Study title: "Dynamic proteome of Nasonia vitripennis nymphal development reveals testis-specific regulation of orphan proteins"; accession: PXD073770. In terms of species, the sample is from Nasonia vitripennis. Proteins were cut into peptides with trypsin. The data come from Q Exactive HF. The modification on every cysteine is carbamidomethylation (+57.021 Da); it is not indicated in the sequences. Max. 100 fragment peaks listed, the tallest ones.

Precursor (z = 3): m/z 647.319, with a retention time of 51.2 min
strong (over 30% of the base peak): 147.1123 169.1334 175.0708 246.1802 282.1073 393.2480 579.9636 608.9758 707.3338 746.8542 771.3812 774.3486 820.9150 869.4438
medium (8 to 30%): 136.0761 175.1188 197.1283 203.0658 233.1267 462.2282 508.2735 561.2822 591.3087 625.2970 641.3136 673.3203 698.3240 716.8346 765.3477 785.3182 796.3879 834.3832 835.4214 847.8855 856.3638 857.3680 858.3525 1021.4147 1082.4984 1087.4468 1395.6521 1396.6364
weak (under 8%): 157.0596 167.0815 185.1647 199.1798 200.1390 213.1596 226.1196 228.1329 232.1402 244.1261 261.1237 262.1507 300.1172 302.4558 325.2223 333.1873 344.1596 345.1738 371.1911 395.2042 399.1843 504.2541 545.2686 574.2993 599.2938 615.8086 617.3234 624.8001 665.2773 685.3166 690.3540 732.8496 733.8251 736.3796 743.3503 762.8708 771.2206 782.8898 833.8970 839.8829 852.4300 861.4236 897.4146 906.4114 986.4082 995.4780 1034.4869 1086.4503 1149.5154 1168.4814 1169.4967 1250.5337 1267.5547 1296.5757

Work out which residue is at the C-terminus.
K, that is, lysine.

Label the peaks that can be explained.
ion	m/z
y_1	147.11
y_2	246.18
y_3	393.25
y_3++	197.13
y_4	508.27
y_6	736.38
y_8++	504.25
y_10++	561.28
y_12++	707.33
y_13++	771.38
y_14++	820.92
y_15++	869.44
y_15+++	579.96
y_16+++	608.98
b_2	203.07
b_3	300.12
b_4	399.18
b_10++	545.27
b_13++	716.83
b_14++	774.35
b_15++	847.89
b_16++	897.41
y_7-NH3	834.38
y_12-H2O	1395.65
y_12-NH3	1396.64
y_12-H2O++	698.32
y_13-NH3++	762.87
b_3-H2O	282.11
b_6-NH3	673.32
b_14-H2O++	765.35
a_2	175.07
a_4	371.19
precursor-H2O+++	641.31
int. PVK	325.22
int. PVKYE	617.32
imm. Y	136.08

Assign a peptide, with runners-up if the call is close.
DSPVKYEGGRDLDDFVK
Certainty: very strong